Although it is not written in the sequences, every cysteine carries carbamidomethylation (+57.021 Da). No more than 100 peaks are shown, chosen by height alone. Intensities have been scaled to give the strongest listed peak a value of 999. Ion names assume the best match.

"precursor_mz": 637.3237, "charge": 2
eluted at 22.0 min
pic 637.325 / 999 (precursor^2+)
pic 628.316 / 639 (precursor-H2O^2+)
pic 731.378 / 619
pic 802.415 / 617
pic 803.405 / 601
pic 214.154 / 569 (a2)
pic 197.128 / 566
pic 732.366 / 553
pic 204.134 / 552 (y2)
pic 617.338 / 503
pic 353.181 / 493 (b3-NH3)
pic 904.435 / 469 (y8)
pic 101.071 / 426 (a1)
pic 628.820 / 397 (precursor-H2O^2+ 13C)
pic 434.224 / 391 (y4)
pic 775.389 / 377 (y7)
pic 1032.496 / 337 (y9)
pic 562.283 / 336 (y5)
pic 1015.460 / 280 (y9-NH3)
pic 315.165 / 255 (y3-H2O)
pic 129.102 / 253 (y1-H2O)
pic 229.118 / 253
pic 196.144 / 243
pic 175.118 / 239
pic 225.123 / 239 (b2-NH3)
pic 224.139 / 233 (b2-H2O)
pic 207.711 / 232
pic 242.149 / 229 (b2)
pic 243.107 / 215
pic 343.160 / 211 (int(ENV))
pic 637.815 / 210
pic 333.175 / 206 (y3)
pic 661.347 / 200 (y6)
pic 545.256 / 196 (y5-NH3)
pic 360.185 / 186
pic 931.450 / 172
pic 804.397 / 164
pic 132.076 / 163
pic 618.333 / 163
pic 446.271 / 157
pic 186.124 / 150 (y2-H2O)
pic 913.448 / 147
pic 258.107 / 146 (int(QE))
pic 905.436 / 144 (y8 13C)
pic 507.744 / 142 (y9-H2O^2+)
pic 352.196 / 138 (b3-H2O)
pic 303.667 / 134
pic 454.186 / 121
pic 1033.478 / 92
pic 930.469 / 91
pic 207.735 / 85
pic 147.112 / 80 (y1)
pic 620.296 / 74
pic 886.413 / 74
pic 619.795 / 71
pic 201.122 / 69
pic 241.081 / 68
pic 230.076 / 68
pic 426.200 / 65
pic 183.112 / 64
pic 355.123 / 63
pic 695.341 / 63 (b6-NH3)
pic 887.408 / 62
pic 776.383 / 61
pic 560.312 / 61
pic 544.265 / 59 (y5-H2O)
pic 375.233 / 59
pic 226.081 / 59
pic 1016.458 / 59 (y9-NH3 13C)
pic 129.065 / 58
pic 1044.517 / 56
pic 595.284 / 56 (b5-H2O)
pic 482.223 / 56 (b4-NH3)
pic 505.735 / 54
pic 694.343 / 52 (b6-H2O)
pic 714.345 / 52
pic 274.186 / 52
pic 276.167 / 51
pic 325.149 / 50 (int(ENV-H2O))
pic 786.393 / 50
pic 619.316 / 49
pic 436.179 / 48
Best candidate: QLQENVQTEGK
ID confidence: 0.99
Molecular formula: C52H88N16O21; Calculated mass: 1272.6310 Da; Precursor mass error: +1.5 ppm; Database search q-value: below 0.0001; Precursor neutral mass: 1272.633 Da; Order not shown by the fragments: Q1-L2

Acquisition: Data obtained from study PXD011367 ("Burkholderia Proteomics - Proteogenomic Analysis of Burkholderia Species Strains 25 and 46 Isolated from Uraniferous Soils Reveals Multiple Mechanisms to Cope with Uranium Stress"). This one is from Burkholderia sp. H5.7(2011). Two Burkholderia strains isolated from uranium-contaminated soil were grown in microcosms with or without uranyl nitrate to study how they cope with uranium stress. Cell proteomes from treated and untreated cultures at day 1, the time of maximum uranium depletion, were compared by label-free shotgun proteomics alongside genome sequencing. Sample conditions: strain: SRS-46; genome: SAMN08567954; material: cells; treatment: untreated (no uranium); dose: 0 µM uranium; time: 1 day; medium: 4 M medium with 0.04% yeast extract. Protease for the digest: trypsin. The instrument used was Q Exactive.